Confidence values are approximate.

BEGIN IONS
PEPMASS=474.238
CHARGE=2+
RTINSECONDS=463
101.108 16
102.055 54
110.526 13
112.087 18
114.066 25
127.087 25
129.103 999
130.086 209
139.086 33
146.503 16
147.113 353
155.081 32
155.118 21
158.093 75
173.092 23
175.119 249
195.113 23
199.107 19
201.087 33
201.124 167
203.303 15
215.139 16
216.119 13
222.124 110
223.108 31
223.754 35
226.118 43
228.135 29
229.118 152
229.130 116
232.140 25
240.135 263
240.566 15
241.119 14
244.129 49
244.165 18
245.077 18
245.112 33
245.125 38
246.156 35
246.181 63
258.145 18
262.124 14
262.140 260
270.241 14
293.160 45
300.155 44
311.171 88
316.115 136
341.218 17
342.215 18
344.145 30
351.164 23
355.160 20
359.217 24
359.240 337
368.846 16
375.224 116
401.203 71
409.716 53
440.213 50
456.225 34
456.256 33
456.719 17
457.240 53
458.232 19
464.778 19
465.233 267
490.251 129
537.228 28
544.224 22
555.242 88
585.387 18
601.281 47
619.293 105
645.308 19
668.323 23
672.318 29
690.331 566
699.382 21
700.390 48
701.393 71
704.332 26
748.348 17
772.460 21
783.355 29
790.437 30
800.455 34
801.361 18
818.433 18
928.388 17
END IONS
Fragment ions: imm(K) 101.11, a1 102.06, y1-H2O 129.10, y1-NH3 130.09, y1 147.11, int AE-CO 173.09, int AE 201.09, int DI-CO 201.12, int DI 229.12, b2-H2O 240.14, b2-NH3 241.12, y2-H2O 244.13, int ED 245.08, y2-NH3 245.11, b2 258.15, y2 262.14, b3-H2O 311.17, int AED 316.12, int DID 344.15, y3 375.22, y7-NH3^2+ 401.20, y7^2+ 409.72, b4-H2O 440.21, precursor-H2O^2+ 465.23, y4 490.25, b5-H2O 555.24, y5-H2O 601.28, y5 619.29, b6-H2O 668.32, y6-H2O 672.32, y6 690.33, b7-H2O 783.36, b7 801.36, y7 818.43
Best hit: EKAEDIDK (prob. 0.99)
Molecular formula: C39H66N10O17
Monoisotopic mass: 946.4607 Da
Intensity explained: 67%
Backbone bonds with an ion: 7 of 7
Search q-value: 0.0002
Measured neutral mass: 946.461 Da

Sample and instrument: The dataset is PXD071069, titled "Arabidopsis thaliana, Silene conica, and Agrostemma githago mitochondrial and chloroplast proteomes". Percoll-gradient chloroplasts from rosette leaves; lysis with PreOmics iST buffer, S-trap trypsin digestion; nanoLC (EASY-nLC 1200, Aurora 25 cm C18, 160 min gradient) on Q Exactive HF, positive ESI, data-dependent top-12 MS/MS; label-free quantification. Conditions of this sample: organism: Arabidopsis thaliana; strain: Col-0; material: purified chloroplasts from rosette leaves; time: about 9 weeks after sowing; medium: potting mix, short day (10 h light); extract: PreOmics iST lysis, S-trap tryptic digest. Protein cleavage by trypsin. Recorded with HCD fragmentation (instrument: Q Exactive HF).